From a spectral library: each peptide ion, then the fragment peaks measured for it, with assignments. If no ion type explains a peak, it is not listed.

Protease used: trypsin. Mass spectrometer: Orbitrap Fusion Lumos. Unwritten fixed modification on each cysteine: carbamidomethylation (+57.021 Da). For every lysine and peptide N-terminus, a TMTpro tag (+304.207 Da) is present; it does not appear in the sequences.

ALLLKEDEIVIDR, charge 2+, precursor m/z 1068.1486
175.12  581 [y1];
376.25  472 [b1];
489.33  148 [b2];
602.42  425 [b3];
715.50  200 [b4];
744.42  999 [y6];
760.96  224 [b8^2];
859.45  265 [y7];
988.49  257 [y8];
1059.14  212 [precursor-18^2];
1391.87  269 [b7];
1420.79  427 [y9];
1646.96  187 [y11]
Confidence in the match: 99%

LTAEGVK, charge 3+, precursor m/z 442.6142
157.10  17 [int(GV)];
201.09  29 [int(AE)];
275.70  15 [y2^2];
305.21  70 [whole tag];
360.22  11 [y4-17^2];
390.30  55 [a1];
418.30  204 [b1];
434.29  10 [y1-17];
451.32  999 [y1];
491.35  12 [a2];
501.33  189 [b2-18];
519.35  287 [b2];
550.39  74 [y2];
562.39  45 [a3];
572.37  66 [b3-18];
590.38  331 [b3];
607.41  170 [y3];
691.43  28 [a4];
718.44  27 [y4-18];
719.43  124 [b4];
736.45  19 [y4];
758.44  16 [b5-18];
776.45  301 [b5]
Confidence in the match: 99%